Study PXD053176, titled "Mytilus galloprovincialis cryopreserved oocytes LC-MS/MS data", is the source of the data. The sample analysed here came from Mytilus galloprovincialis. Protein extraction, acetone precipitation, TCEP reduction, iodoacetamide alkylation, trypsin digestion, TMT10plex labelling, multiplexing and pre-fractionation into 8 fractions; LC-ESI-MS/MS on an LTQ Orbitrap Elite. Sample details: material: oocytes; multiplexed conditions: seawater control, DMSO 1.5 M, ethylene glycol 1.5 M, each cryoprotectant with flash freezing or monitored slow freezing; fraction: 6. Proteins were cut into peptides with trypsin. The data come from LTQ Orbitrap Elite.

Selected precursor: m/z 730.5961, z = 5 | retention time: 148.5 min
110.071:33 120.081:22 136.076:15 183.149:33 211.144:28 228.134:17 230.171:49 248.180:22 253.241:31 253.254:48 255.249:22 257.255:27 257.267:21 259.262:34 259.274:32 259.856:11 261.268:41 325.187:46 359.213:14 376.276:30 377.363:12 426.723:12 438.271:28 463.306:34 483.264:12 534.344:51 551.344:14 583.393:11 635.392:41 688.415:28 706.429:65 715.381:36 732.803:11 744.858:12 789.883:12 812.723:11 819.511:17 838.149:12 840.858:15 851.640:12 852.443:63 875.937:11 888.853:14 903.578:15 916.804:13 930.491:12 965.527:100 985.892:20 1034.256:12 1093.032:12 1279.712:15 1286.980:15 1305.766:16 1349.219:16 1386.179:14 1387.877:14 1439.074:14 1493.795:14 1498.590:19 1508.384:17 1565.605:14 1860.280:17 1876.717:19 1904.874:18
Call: (+229.16)-EVEQHIPEHC(+57.02)IFASNTSALPINLIATASK(+229.16)
Confidence: probable, 90%
Also possible: none
Modified residues: a TMT 6/10/11-plex tag on the N-terminus, carbamidomethylation on C10 and a TMT 6/10/11-plex tag on K29
Share of listed intensity explained: 46%
Cleavages seen: 11 of 28
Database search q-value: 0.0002
Protein match: Trifunctional enzyme subunit alpha, mitochondrial (MGAL_10B033388, A0A8B6CMG1)
Observed mass: 3647.944 Da
Residues the ladder does not order: V2-Q4, P7-C10, I11-L23
Assignments:
110.071 33 immonium H
120.081 22 immonium F
136.076 15 ?
183.149 33 ?
211.144 28 ?
228.134 17 ?
230.171 49 whole tag
248.180 22 ?
253.241 31 ?
253.254 48 ?
255.249 22 ?
257.255 27 ?
257.267 21 ?
259.262 34 ?
259.274 32 ?
259.856 11 ?
261.268 41 ?
325.187 46 internal PIN
359.213 14 b1
376.276 30 y1
377.363 12 ?
426.723 12 b5++
438.271 28 internal LPIN
463.306 34 y2
483.264 12 b6++
534.344 51 y3
551.344 14 ?
583.393 11 ?
635.392 41 y4
688.415 28 y5-H2O
706.429 65 y5
715.381 36 b4
732.803 11 ?
744.858 12 b10++
789.883 12 ?
812.723 11 ?
819.511 17 y6
838.149 12 ?
840.858 15 ?
851.640 12 ?
852.443 63 b5
875.937 11 ?
888.853 14 ?
903.578 15 ?
916.804 13 ?
930.491 12 ?
965.527 100 b6
985.892 20 ?
1034.256 12 ?
1093.032 12 ?
1279.712 15 ?
1286.980 15 ?
1305.766 16 ?
1349.219 16 ?
1386.179 14 ?
1387.877 14 ?
1439.074 14 ?
1493.795 14 ?
1498.590 19 ?
1508.384 17 ?
1565.605 14 ?
1860.280 17 ?
1876.717 19 ?
1904.874 18 ?